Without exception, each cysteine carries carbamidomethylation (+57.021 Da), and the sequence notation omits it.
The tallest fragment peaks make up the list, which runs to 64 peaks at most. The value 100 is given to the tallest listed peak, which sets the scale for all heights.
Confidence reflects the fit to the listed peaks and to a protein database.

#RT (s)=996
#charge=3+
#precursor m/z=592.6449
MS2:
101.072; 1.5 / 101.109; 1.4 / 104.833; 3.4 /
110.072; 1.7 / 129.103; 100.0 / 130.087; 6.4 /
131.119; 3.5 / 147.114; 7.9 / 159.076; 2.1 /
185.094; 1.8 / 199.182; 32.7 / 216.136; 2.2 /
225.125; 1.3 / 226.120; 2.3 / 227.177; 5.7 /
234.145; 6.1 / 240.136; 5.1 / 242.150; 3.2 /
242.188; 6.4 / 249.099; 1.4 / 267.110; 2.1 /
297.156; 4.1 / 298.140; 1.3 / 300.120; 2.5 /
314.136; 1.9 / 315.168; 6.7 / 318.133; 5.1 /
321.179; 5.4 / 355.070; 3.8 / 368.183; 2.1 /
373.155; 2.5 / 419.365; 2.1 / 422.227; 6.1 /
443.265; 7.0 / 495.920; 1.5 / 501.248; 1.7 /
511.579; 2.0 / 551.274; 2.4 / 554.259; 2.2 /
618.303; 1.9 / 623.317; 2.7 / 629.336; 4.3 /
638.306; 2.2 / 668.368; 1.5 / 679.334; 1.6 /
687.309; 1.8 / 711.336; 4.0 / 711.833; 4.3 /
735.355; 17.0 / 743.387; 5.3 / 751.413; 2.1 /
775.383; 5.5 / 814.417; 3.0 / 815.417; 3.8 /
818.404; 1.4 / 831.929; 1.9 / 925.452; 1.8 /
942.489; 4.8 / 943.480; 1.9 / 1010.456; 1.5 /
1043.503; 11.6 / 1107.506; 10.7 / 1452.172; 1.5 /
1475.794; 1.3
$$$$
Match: ILKGEKPGAM(ox)PSETSSK
Conf.: 0.99
Precursor error: -0.4 ppm
Share of listed intensity explained: 79%
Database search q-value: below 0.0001
Protein: Oligopeptide ABC transporter, oligopeptide-binding protein (L490_3203, A0ABR4RC59)
Protein's organism: Bordetella bronchiseptica
Stretches of unproven order: G4-E5, G8-M10
Fragment assignments: 101.109 Imm-K, 129.103 y_1-H2O, 130.087 y_1-NH3, 147.114 y_1, 199.182 a_2, 216.136 y_2-H2O, 226.120 int(PGA), 227.177 b_2, 234.145 y_2, 297.156 int(KGE-H2O), 300.120 int(SET-H2O), 314.136 int(PSE), 315.168 int(KGE), 318.133 int(SET), 321.179 y_3, 368.183 y_7²⁺, 373.155 int(PGAM(ox)), 422.227 y_4, 443.265 int(KGEK), 551.274 y_5, 554.259 y_11²⁺, 618.303 y_12²⁺, 638.306 y_6, 679.334 y_14-CH4SO²⁺, 711.336 y_14²⁺, 711.833 y_14²⁺ 13C, 735.355 y_7, 743.387 y_15-CH4SO²⁺, 775.383 y_15²⁺, 815.417 b_16²⁺, 831.929 y_16²⁺, 1010.456 y_10, 1043.503 y_11-CH4SO, 1107.506 y_11

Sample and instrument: Sample: Bordetella bronchiseptica. Conditions of this sample: material: cells; medium: Stainer-Scholte medium. Digestion protease: trypsin. The experiment used Q Exactive as its mass spectrometer.